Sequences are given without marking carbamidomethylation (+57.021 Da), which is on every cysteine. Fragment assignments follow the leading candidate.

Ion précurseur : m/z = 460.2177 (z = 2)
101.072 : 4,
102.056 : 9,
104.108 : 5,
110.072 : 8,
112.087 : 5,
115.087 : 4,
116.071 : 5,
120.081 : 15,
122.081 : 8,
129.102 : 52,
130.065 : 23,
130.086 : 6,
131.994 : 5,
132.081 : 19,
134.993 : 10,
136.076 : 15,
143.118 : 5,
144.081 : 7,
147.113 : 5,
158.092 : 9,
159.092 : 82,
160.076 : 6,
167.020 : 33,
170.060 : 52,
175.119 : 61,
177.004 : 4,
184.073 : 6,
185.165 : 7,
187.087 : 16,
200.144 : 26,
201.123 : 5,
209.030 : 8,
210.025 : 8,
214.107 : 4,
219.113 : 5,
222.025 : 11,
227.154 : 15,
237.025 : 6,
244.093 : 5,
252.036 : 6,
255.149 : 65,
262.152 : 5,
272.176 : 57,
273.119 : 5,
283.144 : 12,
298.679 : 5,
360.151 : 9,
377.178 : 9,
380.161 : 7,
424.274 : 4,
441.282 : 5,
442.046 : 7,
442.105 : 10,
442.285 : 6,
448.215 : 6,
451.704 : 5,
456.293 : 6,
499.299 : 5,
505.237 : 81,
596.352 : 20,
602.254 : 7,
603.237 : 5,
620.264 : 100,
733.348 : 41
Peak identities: y1 +R (175.12) | y3 +SD (377.18) | y4 +A (448.22) | y5 +G (505.24) | y6 +D (620.26) | y7 +L (733.35) | y1-NH3 (158.09) | y2-NH3 (273.12) | y3-NH3 (360.15) | y6-H2O (602.25) | y6-NH3 (603.24) | a2 (272.18) | prec-NH3++ (451.70) | int DGA (244.09) | imm R-NH3 (112.09) | imm W (159.09)
Ranked matches:
* WLDGASDR - 99%
PTMs: none | Calculated mass: 918.4195 Da | Intensity explained: 46% | Backbone bonds with an ion: 6 of 7 | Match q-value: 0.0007 | Residues whose order the peaks leave open: S6-D7

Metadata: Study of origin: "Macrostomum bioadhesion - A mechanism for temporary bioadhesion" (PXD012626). Species of origin: Macrostomum lignano. Conditions of this sample: strain: DV1. Digestion was done with trypsin. Instrument and fragmentation method: Q Exactive, HCD.